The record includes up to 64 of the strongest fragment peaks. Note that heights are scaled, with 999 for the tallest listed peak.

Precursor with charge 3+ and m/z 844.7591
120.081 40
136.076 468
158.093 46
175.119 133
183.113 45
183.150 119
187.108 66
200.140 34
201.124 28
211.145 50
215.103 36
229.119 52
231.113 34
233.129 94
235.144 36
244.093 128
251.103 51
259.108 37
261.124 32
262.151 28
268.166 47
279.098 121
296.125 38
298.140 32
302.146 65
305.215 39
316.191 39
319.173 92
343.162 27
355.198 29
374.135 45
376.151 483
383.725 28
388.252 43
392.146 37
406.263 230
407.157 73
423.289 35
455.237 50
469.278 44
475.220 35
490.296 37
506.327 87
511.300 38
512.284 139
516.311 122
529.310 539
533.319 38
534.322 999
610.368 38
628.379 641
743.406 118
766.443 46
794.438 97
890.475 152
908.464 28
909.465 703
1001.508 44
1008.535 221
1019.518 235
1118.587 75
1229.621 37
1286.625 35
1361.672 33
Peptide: (tmtpro)-TQPYDVYDQVEFDVPIGSR
Reliability: 99%
Modified residues: a TMTpro tag on the N-terminus | Elemental formula: C108[13C]7H171N25[15N]2O37 | Calculated monoisotopic mass: 2531.2505 Da | Error: +2.0 ppm | Bonds covered: 16 of 18 | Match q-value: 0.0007 | Taxon: Rattus norvegicus | Measured neutral mass: 2531.255 Da | Order not fixed by the main ion series: P3-Y4, P15-I16
Peaks accounted for:
- 175.119: y1
- 262.151: y2
- 319.173: y3
- 529.310: y5
- 628.379: y6
- 743.406: y7
- 890.475: y8
- 1019.518: y9
- 1118.587: y10
- 1361.672: y12
- 406.263: b1
- 534.322: b2
- 794.438: b4
- 909.465: b5
- 1008.535: b6
- 1286.625: b8
- 158.093: y1-NH3
- 302.146: y3-NH3
- 511.300: y5-H2O
- 512.284: y5-NH3
- 610.368: y6-H2O
- 1001.508: y9-H2O
- 1229.621: y11-NH3
- 516.311: b2-H2O
- 506.327: a2
- 766.443: a4
- 183.150: internal-PI-CO
- 187.108: internal-DV-CO
- 201.124: internal-VE-CO
- 211.145: internal-PI
- 215.103: internal-DV
- 229.119: internal-VE
- 233.129: internal-PY-CO
- 244.093: internal-DQ
- 251.103: internal-YD-CO
- 261.124: internal-PY
- 268.166: internal-PIG
- 279.098: internal-YD
- 343.162: internal-DQV
- 355.198: internal-PIGS
- 374.135: internal-EFD-H2O
- 376.151: internal-PYD
- 392.146: internal-EFD
- 407.157: internal-YDQ
- 475.220: internal-PYDV
- 120.081: imm F
- 136.076: imm Y
- 305.215: tag ion

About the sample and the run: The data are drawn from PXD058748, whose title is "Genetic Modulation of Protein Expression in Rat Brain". The sample was prepared from Rattus norvegicus. Sample details: material: whole brain. The protein sample was treated with trypsin for digestion. Acquisition details: instrument Orbitrap Fusion, fragmentation HCD.